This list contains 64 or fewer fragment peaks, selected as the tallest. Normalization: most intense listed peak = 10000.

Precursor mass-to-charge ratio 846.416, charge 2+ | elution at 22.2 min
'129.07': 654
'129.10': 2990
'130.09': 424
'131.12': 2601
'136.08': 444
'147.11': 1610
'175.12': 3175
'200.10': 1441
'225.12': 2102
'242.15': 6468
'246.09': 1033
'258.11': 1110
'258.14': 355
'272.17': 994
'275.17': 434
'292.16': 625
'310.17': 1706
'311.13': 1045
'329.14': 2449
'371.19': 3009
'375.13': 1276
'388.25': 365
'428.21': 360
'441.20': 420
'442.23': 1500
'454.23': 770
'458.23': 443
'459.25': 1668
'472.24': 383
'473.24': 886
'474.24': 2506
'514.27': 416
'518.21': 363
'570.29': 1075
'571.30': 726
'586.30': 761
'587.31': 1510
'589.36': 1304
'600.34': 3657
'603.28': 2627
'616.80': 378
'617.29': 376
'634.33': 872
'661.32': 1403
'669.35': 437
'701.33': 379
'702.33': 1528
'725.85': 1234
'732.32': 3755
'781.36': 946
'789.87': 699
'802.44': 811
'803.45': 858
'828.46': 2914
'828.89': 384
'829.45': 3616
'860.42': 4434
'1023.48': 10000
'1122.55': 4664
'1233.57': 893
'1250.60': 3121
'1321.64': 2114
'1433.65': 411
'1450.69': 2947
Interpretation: LQEAQVYKEEGNQR
Conf.: 99%
Mods: none | Calculated monoisotopic mass: 1690.8275 Da | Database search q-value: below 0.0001 | Protein: Tetratricopeptide repeat protein 9C (Ttc9c, Q810A3)
Ions assigned:
- 136.08: Y immonium
- 175.12: y1+
- 200.10: int AQ
- 225.12: b2-NH3+
- 242.15: b2+
- 258.11: int QE
- 258.14: int KE
- 292.16: int YK
- 311.13: int QEA-H2O
- 329.14: int QEA
- 371.19: b3+
- 428.21: int EAQV
- 442.23: b4+
- 474.24: y4+
- 570.29: b5+
- 603.28: y5+
- 616.80: y10-H2O++
- 617.29: y10-NH3++
- 661.32: y11++
- 669.35: b6+
- 725.85: y12++
- 732.32: y6+
- 781.36: y13-NH3++
- 789.87: y13++
- 860.42: y7+
- 1023.48: y8+
- 1122.55: y9+
- 1233.57: y10-NH3+
- 1250.60: y10+
- 1321.64: y11+
- 1450.69: y12+

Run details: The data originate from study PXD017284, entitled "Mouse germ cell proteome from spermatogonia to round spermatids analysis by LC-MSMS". The sample derives from Mus musculus. Experimental condition: material: male germ cells; fraction: fraction 1. Enzymatic digestion was performed using trypsin. Fragmentation: HCD; instrument: Q Exactive HF.